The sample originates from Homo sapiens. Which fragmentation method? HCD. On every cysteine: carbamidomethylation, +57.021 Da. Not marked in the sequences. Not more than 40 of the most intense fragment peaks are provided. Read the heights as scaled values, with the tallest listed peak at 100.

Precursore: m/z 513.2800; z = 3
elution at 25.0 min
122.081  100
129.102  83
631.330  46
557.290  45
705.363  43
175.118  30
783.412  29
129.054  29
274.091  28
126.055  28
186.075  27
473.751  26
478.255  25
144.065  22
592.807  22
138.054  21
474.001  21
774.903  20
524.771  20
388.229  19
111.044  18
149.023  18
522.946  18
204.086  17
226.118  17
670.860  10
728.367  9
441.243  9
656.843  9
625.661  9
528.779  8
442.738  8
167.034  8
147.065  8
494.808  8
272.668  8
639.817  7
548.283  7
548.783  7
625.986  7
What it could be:
1. KPQAGTARPQDVNR (0.90)
Modified residues: none
Molecular formula: C63H108N24O21
Matched intensity: 26%
From protein: Insulin-like growth factor-binding protein 6 (IGFBP6, P24592)
Species: Homo sapiens
Order not fixed by the main ion series: P9-D11, V12-N13
Annotated peaks: 175.118 [y1], 388.229 [y3], 442.738 [y7(2+)], 478.255 [y8(2+)], 528.779 [y9(2+)], 548.283 [y10-18(2+)], 548.783 [y10-17(2+)], 557.290 [y10(2+)], 592.807 [y11(2+)], 656.843 [y12(2+)], 705.363 [y13(2+)], 728.367 [y6]